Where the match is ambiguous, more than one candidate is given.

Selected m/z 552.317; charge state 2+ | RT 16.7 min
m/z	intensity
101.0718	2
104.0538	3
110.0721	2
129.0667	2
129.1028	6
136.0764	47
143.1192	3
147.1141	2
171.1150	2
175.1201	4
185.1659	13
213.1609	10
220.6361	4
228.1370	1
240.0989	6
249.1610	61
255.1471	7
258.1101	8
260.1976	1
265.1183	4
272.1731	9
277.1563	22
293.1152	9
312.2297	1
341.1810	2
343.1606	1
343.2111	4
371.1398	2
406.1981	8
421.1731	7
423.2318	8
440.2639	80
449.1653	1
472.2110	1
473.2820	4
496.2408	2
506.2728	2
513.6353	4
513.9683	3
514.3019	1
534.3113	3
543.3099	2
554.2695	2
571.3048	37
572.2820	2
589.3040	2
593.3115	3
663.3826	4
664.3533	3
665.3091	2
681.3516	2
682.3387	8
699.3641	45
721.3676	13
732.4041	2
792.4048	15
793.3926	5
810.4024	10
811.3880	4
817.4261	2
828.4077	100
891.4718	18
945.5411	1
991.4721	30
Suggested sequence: VIVAGASAYPR (0.98)
Modified residues: none | Formula: C50H82N14O14 | Monoisotopic mass: 1102.6135 Da | Share of listed intensity explained: 21% | Bond coverage: 7 of 10 | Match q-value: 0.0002 | From protein: Serine hydroxymethyltransferase (glyA, A0A4P6HII6) | Neutral mass: 1102.619 Da | Order taken from the database: V1-I2, G5-A6, A8-Y9
Peaks accounted for:
136.0764,Y immonium
175.1201,y1
185.1659,a2
213.1609,b2
228.1370,internal VAG
255.1471,y2-NH3
272.1731,y2
312.2297,b3
506.2728,y4
543.3099,precursor-H2O++
593.3115,y5
721.3676,y7
792.4048,y8
891.4718,y9
Likely co-fragmented peptide: LYEQMPAPR, charge 2, m/z 552.78; its peaks: b2 277.1563, y3 343.2111, b3 406.1981, y4 440.2639, y5 571.3048, y6 699.3641, y7 828.4077, y8 991.4721

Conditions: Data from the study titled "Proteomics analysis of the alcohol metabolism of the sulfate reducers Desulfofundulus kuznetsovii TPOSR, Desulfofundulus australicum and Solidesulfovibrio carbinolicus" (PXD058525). Conditions of this sample: material: cells; genotype: wild type; treatment: electron donor: ethanol; dose: 20 mM; medium: sulfate basal medium with cobalt and vitamin B12; time: mid-exponential phase. Protease used: trypsin. Recorded with HCD fragmentation (instrument: Orbitrap Exploris 480).